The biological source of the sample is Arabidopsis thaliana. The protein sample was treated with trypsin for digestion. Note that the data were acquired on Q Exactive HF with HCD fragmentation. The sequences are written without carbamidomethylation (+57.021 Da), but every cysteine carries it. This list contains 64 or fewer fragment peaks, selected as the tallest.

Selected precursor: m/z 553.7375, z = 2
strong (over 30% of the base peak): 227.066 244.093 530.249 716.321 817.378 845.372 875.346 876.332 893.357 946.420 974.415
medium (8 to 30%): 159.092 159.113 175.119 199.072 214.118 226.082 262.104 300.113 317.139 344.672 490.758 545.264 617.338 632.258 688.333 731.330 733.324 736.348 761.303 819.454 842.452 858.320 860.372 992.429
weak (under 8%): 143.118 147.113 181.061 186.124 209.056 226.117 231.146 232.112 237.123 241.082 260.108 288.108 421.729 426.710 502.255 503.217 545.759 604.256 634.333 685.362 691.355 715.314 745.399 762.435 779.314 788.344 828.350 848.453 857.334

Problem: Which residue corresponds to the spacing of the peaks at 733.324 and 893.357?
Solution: Here the gap is 160.033, a match for cysteine (C) with carbamidomethylation with its residue mass of 160.031.

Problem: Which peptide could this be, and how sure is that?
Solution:
* GGVCRWEEN - 99%

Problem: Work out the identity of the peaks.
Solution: {"845.372": "b7", "893.357": "y6", "974.415": "b8", "876.332": "y6-NH3", "244.093": "y2-H2O", "817.378": "a7", "946.420": "a8", "530.249": "b5", "716.321": "b6", "875.346": "y6-H2O", "733.324": "y5", "688.333": "a6", "632.258": "int. CRWE", "159.092": "imm. W", "214.118": "b3", "262.104": "y2", "992.429": "y7", "317.139": "int. CR", "715.314": "y5-H2O", "232.112": "int. VC-CO", "503.217": "int. CRW", "186.124": "a3", "502.255": "a5", "828.350": "b7-NH3", "260.108": "int. VC"}